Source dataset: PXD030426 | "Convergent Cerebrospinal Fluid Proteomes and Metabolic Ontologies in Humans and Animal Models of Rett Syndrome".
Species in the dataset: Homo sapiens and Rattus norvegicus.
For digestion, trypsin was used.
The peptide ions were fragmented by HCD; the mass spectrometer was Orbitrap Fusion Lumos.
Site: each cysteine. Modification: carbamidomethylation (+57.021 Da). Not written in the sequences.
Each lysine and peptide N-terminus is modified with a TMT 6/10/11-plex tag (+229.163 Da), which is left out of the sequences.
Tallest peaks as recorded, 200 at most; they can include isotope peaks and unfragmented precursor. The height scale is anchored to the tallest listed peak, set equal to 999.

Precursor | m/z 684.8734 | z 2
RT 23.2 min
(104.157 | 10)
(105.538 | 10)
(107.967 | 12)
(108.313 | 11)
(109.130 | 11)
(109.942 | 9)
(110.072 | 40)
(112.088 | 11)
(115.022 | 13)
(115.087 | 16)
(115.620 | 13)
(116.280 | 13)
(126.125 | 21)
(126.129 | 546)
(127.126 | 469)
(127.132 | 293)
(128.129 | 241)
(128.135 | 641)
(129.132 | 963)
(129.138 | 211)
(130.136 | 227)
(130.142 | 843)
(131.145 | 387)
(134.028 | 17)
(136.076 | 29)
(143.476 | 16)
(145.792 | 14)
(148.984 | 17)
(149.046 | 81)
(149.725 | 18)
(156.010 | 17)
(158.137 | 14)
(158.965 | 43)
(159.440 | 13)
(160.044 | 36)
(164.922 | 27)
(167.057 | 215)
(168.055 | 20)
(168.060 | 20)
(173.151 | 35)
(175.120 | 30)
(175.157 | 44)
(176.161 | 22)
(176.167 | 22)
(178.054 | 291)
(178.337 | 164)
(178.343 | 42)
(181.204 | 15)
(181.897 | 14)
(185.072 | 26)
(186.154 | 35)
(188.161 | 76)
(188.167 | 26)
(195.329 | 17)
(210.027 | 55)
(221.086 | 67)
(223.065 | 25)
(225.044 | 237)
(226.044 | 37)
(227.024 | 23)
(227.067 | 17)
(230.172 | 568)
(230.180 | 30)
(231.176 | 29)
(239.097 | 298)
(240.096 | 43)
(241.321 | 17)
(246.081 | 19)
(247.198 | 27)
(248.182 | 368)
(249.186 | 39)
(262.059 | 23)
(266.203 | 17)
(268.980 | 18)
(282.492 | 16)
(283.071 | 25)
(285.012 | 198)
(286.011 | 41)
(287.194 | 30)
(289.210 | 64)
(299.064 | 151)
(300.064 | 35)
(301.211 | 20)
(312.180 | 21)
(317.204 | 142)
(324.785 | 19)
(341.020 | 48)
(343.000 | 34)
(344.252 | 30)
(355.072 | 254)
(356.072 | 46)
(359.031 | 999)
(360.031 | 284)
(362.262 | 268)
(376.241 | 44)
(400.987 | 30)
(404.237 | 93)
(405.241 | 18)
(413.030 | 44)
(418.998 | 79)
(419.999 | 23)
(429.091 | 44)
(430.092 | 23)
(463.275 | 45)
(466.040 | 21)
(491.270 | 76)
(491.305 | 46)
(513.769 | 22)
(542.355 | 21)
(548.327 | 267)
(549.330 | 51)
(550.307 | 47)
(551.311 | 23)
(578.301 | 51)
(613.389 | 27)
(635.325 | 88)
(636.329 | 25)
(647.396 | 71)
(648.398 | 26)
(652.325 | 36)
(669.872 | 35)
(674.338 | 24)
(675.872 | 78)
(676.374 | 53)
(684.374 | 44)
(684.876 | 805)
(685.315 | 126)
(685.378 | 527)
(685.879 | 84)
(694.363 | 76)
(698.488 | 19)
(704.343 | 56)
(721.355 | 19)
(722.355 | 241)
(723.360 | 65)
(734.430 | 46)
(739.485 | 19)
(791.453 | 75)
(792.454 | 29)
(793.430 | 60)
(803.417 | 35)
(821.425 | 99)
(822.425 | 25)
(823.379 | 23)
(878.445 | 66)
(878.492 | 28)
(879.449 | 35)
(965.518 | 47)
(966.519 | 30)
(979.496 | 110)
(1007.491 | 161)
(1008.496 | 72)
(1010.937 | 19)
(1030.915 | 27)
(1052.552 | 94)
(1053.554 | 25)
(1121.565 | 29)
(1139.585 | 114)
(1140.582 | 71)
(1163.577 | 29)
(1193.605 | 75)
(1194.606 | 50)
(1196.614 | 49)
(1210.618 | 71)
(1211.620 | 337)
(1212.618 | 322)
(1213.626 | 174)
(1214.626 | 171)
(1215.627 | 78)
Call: SSSRSSGDK (confidence 0.90)
Modified residues: only the fixed ones
Elemental formula: C49[13C]8H99N15[15N]2O21
Monoisotopic mass: 1367.7411 Da
Precursor mass error: -6.4 ppm
Cleavages seen: 5 of 8
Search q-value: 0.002
Protein match: SAFB-like transcription modulator (SLTM, Q9NWH9)
Location: 477-485
Protein's organism: Homo sapiens
Measured neutral mass: 1367.732 Da
Assigned peaks: 112.088 [immonium R-NH3] | 126.125 [tag reporter] | 126.129 [tag reporter] | 127.126 [tag reporter] | 127.132 [tag reporter] | 128.129 [tag reporter] | 128.135 [tag reporter] | 129.132 [tag reporter] | 129.138 [tag reporter] | 130.136 [tag reporter] | 130.142 [tag reporter] | 131.145 [tag reporter] | 230.172 [intact tag] | 231.176 [intact tag 13C] | 289.210 [a1] | 317.204 [b1] | 376.241 [a2] | 404.237 [b2] | 405.241 [b2 13C] | 463.275 [a3] | 491.270 [b3] | 491.305 [y2] | 548.327 [y3] | 549.330 [y3 13C] | 675.872 [prec-H2O²⁺] | 676.374 [prec-H2O²⁺ 13C] | 684.876 [prec²⁺] | 685.378 [prec²⁺ 13C] | 685.879 [prec²⁺ 13C2] | 803.417 [b6-H2O] | 821.425 [b6] | 822.425 [b6 13C] | 878.445 [b7] | 878.492 [y6] | 879.449 [b7 13C] | 965.518 [y7] | 966.519 [y7 13C] | 1052.552 [y8] | 1053.554 [y8 13C]